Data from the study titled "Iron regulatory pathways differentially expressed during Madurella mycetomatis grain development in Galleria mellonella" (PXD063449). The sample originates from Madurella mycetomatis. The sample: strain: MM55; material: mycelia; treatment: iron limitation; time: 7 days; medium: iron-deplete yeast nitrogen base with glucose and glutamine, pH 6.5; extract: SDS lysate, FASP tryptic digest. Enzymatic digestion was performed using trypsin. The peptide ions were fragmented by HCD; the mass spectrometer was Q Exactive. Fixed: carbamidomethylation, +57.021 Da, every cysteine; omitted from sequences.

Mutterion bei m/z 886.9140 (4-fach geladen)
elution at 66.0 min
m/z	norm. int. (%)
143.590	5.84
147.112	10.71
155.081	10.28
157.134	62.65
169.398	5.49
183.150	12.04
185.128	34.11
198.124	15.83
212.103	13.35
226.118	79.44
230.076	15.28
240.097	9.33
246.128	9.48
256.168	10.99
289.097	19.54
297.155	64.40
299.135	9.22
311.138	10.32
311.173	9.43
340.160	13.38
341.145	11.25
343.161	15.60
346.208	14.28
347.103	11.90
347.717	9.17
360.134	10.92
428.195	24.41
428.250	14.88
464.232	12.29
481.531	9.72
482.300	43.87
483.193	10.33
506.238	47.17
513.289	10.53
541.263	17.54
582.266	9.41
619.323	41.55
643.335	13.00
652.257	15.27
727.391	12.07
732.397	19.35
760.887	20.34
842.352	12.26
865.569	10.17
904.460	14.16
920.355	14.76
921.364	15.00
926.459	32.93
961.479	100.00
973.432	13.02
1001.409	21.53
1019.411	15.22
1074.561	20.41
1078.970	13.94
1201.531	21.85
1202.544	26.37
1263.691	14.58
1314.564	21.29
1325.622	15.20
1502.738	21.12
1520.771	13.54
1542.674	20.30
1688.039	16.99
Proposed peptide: AIADCGFEHPSEVQQTCIPQAMLGGDIICQAK (90%)
Modified residues: only the fixed ones
Calculated monoisotopic mass: 3543.6255 Da
Error: +0.4 ppm
Fragment annotation:
961.479 y9
297.155 internal-PQA
157.134 a2
506.238 y4
619.323 y5
185.128 b2
428.195 internal-PQAM
1001.409 b9
1314.564 b12
1074.561 y10
732.397 y6
541.263 internal-PSEVQ
343.161 internal-LGGD
230.076 internal-GGD
346.208 y3
904.460 y8
347.103 internal-ADC
256.168 b3
360.134 internal-CQA
147.112 y1